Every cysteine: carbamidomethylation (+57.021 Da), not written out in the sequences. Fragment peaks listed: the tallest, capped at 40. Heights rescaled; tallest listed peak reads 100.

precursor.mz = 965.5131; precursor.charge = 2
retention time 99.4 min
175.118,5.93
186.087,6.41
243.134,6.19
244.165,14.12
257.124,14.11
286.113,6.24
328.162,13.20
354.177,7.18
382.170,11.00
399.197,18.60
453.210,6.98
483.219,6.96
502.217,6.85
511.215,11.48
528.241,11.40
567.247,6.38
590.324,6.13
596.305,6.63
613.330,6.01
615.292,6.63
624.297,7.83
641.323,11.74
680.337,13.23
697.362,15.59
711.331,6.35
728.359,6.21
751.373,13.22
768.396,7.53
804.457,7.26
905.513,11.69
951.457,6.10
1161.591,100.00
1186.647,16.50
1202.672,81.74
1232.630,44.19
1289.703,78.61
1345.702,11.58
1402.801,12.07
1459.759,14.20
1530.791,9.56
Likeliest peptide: IENGNISPSLTTLQSLSR
Certainty: probable
Also possible: none in contention
Mods: none | Molecular formula: C81H140N24O30 | Calculated mass: 1929.0167 Da | Explained intensity: 42% | Cleavages seen: 8 of 17
What each peak is:
175.118,5.93 y1
186.087,6.41 unassigned
243.134,6.19 b2
244.165,14.12 unassigned
257.124,14.11 unassigned
286.113,6.24 internal NGN
328.162,13.20 unassigned
354.177,7.18 unassigned
382.170,11.00 unassigned
399.197,18.60 unassigned
453.210,6.98 unassigned
483.219,6.96 unassigned
502.217,6.85 unassigned
511.215,11.48 b5-NH3
528.241,11.40 b5
567.247,6.38 unassigned
590.324,6.13 y5
596.305,6.63 unassigned
613.330,6.01 a6
615.292,6.63 unassigned
624.297,7.83 b6-NH3
641.323,11.74 b6
680.337,13.23 unassigned
697.362,15.59 unassigned
711.331,6.35 b7-NH3
728.359,6.21 b7
751.373,13.22 unassigned
768.396,7.53 unassigned
804.457,7.26 y7
905.513,11.69 y8
951.457,6.10 unassigned
1161.591,100.00 unassigned
1186.647,16.50 unassigned
1202.672,81.74 y11
1232.630,44.19 unassigned
1289.703,78.61 y12
1345.702,11.58 unassigned
1402.801,12.07 y13
1459.759,14.20 unassigned
1530.791,9.56 unassigned
Likely interfering peptide: ANAAAANLAPLSTDVMAATR, charge 2, m/z 965.00; its peaks: b2 186.087, b3 257.124, b4 328.162, b5 399.197, b8 697.362, b9 768.396, y9 951.457, y11 1161.591, y12 1232.630, y14 1459.759, y15 1530.791

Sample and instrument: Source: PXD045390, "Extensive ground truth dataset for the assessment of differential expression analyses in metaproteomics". Protein cleavage by trypsin. Recorded with HCD fragmentation (instrument: Orbitrap Exploris 480).